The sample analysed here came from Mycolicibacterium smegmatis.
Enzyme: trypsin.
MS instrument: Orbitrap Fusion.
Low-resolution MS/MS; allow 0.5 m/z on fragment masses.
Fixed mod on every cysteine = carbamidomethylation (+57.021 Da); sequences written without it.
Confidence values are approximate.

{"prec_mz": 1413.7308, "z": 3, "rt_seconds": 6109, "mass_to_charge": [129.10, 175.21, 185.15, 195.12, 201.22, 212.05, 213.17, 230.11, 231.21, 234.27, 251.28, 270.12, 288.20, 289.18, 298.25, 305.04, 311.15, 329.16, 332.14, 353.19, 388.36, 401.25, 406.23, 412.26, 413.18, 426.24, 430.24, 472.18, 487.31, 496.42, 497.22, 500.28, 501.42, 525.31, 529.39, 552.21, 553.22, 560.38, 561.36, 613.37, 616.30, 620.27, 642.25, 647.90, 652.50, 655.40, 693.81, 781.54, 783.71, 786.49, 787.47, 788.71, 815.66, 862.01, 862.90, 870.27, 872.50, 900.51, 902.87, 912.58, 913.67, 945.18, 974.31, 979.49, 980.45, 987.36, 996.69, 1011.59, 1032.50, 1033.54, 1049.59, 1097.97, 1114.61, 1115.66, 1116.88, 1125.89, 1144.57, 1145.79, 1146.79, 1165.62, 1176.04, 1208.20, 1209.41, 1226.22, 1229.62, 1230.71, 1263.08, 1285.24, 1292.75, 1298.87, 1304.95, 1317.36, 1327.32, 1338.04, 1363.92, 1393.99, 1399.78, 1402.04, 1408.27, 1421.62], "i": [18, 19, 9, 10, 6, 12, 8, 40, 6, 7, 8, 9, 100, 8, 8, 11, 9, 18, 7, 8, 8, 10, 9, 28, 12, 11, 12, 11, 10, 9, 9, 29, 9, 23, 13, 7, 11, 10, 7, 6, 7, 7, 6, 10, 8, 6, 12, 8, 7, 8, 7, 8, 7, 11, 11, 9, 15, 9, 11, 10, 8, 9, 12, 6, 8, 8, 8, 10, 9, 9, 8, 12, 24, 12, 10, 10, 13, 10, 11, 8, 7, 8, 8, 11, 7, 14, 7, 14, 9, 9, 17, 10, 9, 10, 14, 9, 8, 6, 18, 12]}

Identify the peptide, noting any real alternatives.
TQVTIQYDGTTPVRLDTVVLSTQHADGIDLEGTLTPDIR
Reliability: very high

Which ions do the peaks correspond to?
y1: 175.21
b2: 230.11
y2: 288.20
b3-H2O: 311.15
b3: 329.16
b4-H2O: 412.26
b4: 430.24
y4: 500.28
y4+i: 501.42
b5-H2O: 525.31
y7: 815.66
y16^2: 862.01
y8: 872.50
y10: 1114.61
y10+i: 1115.66
b21^2: 1144.57
y23^2: 1226.22
y11: 1229.62
y13: 1399.78

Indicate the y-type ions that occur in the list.
y1, y2, y4, y7, y8, y10, y11, y13, y16 and y23.

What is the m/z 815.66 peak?
The identity of the m/z 815.66 peak is y7: the last 7 residues (TLTPDIR), charge 1+.